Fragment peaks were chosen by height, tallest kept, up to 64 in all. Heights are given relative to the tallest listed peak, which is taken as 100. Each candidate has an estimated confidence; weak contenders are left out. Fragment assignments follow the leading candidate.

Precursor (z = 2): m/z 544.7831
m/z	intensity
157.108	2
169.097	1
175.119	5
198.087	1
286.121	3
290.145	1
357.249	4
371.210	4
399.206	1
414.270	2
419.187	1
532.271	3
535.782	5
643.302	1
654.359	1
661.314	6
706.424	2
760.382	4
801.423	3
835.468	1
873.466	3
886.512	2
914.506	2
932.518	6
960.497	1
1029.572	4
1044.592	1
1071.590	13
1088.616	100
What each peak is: 175.119 [y1]; 290.145 [y2]; 419.187 [y3]; 532.271 [y4]; 661.314 [y5]; 760.382 [y6]; 873.466 [y7]; 960.497 [y8]; 157.108 [y1-H2O]; 643.302 [y5-H2O]; 198.087 [b2-H2O]; 535.782 [p-H2O²⁺]
Top hit: QSLVELEDR 0.99
Modifications: none | Molecular formula: C45H77N13O18 | Monoisotopic mass: 1087.5510 Da | Mass error: +0.6 ppm | Intensity explained: 19% | Bond coverage: 8 of 8 | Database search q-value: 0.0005 | Measured neutral mass: 1087.552 Da | Order not shown by the fragments: none

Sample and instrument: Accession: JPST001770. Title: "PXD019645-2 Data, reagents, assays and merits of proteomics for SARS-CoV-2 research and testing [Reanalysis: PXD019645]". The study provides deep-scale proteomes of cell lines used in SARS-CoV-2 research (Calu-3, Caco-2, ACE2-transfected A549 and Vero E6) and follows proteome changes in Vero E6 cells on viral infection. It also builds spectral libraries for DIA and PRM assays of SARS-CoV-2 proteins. The protease here was trypsin. Acquisition instrument: Orbitrap Fusion Lumos.